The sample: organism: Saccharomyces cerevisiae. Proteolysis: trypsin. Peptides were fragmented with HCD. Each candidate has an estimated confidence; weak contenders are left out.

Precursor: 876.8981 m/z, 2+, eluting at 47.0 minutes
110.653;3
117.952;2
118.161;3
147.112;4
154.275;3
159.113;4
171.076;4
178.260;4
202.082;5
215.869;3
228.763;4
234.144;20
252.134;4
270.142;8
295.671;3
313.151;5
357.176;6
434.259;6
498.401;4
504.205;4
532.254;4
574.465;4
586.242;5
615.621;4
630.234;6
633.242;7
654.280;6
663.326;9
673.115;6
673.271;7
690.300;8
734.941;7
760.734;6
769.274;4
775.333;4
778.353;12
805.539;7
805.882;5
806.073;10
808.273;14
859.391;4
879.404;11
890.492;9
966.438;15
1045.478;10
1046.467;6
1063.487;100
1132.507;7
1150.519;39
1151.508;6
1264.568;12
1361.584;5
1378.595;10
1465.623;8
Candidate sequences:
- VSTSNNSPSTDNDSISK | 99%
Explained intensity: 70%
Cleavages seen: 12 of 16
Precursor neutral mass: 1751.782 Da
Peptide ends: one end was not made by the enzyme
Peak annotations:
  147.112 y(1)
  159.113 a(2)
  202.082 int(SN)
  234.144 y(2)
  270.142 b(3)-H2O
  357.176 b(4)-H2O
  434.259 y(4)
  532.254 y(10)^2
  586.242 b(6)-NH3
  630.234 int(PSTDND)
  663.326 y(6)
  673.271 b(7)-NH3
  690.300 b(7)
  775.333 y(15)-NH3^2
  778.353 y(7)
  879.404 y(8)
  966.438 y(9)
  1045.478 y(10)-H2O
  1046.467 y(10)-NH3
  1063.487 y(10)
  1132.507 y(11)-H2O
  1150.519 y(11)
  1264.568 y(12)
  1361.584 y(13)-NH3
  1378.595 y(13)
  1465.623 y(14)